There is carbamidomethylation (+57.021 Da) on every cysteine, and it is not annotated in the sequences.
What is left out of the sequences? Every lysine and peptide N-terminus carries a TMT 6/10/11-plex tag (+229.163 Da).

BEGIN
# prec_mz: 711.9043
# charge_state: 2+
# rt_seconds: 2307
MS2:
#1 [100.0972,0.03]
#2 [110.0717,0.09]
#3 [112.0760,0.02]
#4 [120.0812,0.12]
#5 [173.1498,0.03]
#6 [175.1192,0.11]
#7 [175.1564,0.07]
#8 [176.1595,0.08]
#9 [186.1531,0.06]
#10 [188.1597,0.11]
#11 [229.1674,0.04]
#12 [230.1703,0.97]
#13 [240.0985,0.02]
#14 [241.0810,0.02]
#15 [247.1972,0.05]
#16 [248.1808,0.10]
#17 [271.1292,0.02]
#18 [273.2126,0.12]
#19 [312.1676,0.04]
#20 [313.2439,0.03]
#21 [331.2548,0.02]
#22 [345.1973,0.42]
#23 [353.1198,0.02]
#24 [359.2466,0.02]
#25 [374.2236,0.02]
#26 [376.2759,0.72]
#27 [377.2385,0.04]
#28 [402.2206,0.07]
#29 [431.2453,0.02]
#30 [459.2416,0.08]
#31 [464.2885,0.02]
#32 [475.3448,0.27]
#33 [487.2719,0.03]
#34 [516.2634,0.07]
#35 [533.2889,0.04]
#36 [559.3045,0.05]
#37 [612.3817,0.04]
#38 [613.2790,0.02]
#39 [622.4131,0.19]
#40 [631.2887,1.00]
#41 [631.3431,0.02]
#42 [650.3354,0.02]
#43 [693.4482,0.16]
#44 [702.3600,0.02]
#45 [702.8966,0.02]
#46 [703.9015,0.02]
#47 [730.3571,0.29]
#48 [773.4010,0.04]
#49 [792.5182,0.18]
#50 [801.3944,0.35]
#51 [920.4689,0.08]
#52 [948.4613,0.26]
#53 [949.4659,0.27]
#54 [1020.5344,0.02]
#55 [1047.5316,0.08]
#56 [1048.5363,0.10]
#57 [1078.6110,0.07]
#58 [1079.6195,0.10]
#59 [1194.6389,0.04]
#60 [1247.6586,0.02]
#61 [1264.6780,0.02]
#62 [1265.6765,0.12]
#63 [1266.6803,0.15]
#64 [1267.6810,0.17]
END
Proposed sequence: DGGGDVAFVK
Confidence: 99%
Formula: C58[13C]8H105N13[15N]2O19 | Explained intensity: 74% | Cleavages seen: 9 of 9 | Order not fixed by the main ion series: none
Peak labels:
immonium F: 120.0812
whole tag: 230.1703
b1: 345.1973
y1-NH3: 359.2466
a2: 374.2236
y1: 376.2759
b2: 402.2206
a3: 431.2453
b3: 459.2416
y2: 475.3448
b4: 516.2634
b5-H2O: 613.2790
y3: 622.4131
b5: 631.2887
y4: 693.4482
a6: 702.3600
prec-H2O++: 702.8966
b6: 730.3571
a7: 773.4010
y5: 792.5182
b7: 801.3944
a8: 920.4689
b8: 948.4613
b8 isotope: 949.4659
b9: 1047.5316
b9 isotope: 1048.5363
y9: 1078.6110

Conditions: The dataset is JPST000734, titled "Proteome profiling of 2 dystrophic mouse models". Derived from Mus musculus. The enzyme used for digestion was trypsin. Precursors were fragmented using HCD; instrument: Q Exactive.